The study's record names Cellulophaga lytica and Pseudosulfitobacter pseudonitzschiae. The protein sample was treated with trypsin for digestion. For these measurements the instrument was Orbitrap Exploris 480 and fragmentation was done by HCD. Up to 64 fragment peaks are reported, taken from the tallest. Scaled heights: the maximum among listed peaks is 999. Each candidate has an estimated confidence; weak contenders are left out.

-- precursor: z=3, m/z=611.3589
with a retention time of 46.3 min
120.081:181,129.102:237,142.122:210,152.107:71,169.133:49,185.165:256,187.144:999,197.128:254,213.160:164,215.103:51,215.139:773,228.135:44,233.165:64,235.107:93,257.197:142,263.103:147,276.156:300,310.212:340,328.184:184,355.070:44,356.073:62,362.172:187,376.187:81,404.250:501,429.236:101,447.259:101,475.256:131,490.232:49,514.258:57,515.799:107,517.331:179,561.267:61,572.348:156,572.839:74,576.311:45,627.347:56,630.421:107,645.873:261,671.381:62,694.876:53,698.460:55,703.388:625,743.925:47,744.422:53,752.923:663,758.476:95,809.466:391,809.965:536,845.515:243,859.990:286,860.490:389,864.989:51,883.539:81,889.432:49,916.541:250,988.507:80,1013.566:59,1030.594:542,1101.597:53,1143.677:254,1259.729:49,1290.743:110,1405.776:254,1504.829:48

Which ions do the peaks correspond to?
y2: 276.156
y3: 404.250
y4: 517.331
y5: 630.421
y6: 758.476
y7: 845.515
y8: 916.541
y9: 1030.594
y9²⁺: 515.799
y10: 1143.677
y10²⁺: 572.348
y11: 1290.743
y11²⁺: 645.873
y12: 1405.776
y12²⁺: 703.388
y13: 1504.829
y13²⁺: 752.923
y14²⁺: 809.466
y15²⁺: 859.990
b2: 215.139
y9-NH3: 1013.566
y12-NH3²⁺: 694.876
y13-H2O²⁺: 743.925
b2-H2O: 197.128
b3-H2O: 310.212
b6-H2O: 671.381
a2: 187.144
internal IV-CO: 185.165
internal IV: 213.160
internal VD: 215.103
internal LN: 228.135
internal DF-CO: 235.107
internal KK: 257.197
internal DF: 263.103
internal IVD: 328.184
internal VDF: 362.172
internal DFL: 376.187
internal TIVD: 429.236
internal IVDF: 475.256
internal DFLN: 490.232
immonium F: 120.081
y13-H2O²⁺ iso1: 744.422
y14²⁺ iso1: 809.965
y15²⁺ iso1: 860.490

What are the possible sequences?
ITIVDFLNASQLIKKE [99%]

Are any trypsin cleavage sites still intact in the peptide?
Cleavage did not occur after K14 and K15; the total is 2.

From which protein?
Putative auto-transporter adhesin head GIN domain-containing protein (Celly_1864, F0RCJ0, Cellulophaga lytica), residues 259 to 274.

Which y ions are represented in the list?
y2, y3, y4, y5, y6, y7, y8, y9, y10, y11, y12, y13, y14 and y15.